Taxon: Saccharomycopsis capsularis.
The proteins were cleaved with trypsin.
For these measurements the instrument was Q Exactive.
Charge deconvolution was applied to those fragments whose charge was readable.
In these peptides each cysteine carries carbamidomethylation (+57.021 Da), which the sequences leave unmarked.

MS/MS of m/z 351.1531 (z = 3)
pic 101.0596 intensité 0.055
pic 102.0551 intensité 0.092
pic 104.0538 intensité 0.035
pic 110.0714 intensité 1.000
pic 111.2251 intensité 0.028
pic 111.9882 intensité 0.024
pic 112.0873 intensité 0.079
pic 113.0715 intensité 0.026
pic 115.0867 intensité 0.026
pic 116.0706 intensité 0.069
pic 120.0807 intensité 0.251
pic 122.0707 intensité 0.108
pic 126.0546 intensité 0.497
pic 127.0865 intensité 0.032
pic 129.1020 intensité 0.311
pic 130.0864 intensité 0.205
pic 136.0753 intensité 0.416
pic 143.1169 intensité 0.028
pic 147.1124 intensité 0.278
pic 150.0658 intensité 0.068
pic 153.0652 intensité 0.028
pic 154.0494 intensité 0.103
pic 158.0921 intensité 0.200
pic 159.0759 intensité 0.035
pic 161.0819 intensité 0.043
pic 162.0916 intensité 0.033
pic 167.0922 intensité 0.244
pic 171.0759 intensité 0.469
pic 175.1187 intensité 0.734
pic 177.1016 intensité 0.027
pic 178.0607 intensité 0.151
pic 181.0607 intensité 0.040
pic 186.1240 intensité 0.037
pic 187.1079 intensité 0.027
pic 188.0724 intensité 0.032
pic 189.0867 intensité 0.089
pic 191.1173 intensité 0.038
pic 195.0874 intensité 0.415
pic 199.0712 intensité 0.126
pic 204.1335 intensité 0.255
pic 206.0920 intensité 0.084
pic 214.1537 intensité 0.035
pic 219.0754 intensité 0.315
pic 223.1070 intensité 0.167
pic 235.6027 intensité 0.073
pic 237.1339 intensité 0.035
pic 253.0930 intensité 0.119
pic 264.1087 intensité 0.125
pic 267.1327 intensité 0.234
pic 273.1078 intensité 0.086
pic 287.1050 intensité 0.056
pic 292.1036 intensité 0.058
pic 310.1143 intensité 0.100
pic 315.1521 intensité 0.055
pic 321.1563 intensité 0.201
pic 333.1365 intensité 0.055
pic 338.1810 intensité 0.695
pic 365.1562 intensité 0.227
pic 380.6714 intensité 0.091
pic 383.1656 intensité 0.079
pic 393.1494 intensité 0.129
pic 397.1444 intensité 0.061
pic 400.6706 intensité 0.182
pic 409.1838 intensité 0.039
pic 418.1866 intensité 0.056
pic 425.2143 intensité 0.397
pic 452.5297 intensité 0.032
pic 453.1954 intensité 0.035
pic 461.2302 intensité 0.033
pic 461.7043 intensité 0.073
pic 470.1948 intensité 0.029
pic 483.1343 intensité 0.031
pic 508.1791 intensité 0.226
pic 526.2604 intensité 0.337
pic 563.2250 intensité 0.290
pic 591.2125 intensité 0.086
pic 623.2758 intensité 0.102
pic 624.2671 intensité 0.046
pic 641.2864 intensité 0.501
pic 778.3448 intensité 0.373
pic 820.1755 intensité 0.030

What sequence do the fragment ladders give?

Precursor m/z 351.1531, charge 3+, neutral mass 1050.437 Da.

y series, C-terminal residue first, counted from water plus a proton (19.018):
y1 175.1187: +156.1009 = R
y2 338.1810: +163.0623 = Y
y3 425.2143: +87.0333 = S
y4 526.2604: +101.0461 = T
y5 641.2864: +115.0260 = D
y6 778.3448: +137.0584 = H
Delta (MH+ - last y): 273.10 = maybe C(+57.02) + L/I, or S + W; order not shown

Combined: [273.10 Da]HDTSYR. These steps give only the mass of each gap.

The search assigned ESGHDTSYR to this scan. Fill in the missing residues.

273.10 = ESG (calculated 273.096)
Total: 1050.437 Da calculated, 1050.437 Da from the precursor.

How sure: 0.99
Identified fragments: 110.0714 (immonium H), 175.1187 (y_1), 338.1810 (y_2), 641.2864 (y_5), 136.0753 (immonium Y), 195.0874 (internal GH), 425.2143 (y_3), 778.3448 (y_6), 526.2604 (y_4), 167.0922 (internal GH-CO), 508.1791 (b_5-H2O), 321.1563 (y_2-NH3), 158.0921 (y_1-NH3), 393.1494 (b_4-H2O), 199.0712 (b_2-H2O), 253.0930 (internal HD), 623.2758 (y_5-H2O), 310.1143 (internal GHD), 102.0551 (a_1), 380.6714 (y_6-H2O^2+), 189.0867 (a_2), 112.0873 (immonium R-NH3), 461.7043 (y_8^2+), 397.1444 (internal SGHD), 418.1866 (y_7^2+), 161.0819 (y_2-NH3^2+), 409.1838 (y_7-H2O^2+)